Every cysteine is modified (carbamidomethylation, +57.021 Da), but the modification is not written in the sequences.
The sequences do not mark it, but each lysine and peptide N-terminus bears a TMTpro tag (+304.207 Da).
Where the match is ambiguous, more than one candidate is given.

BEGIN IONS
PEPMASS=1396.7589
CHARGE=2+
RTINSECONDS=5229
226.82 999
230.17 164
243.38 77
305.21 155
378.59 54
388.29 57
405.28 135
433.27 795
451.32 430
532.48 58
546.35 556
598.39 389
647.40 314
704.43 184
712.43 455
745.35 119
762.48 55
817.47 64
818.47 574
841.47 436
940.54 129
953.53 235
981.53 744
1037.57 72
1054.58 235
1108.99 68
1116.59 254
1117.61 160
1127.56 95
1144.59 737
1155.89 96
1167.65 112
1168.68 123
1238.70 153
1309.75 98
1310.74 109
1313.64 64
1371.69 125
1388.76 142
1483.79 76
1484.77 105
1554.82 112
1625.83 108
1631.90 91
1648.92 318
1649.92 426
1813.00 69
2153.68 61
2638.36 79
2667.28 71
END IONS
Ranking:
#1 QITGNYYPELAALNVENFK - 99%
Calculated mass: 2791.5042 Da
Share of listed intensity explained: 73%
Bond coverage: 16 of 18
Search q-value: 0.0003
Order not fixed by the main ion series: P8-L10
Fragment assignments: cleaved tag (305.21); a1 (405.28); b1 (433.27); y1 (451.32); b2 (546.35); y2 (598.39); b3 (647.40); b4 (704.43); y3 (712.43); b5 (818.47); y4 (841.47); y5 (940.54); a6 (953.53); b6 (981.53); y6-NH3 (1037.57); y6 (1054.58); a7 (1116.59); b7-NH3 (1127.56); b7 (1144.59); y8 (1238.70); y9 (1309.75); y9 isotope (1310.74); b12 (1625.83); y12-NH3 (1631.90); y12 (1648.92); y12 isotope (1649.92)

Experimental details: enzyme=trypsin. What were the spectra measured on? Orbitrap Fusion Lumos.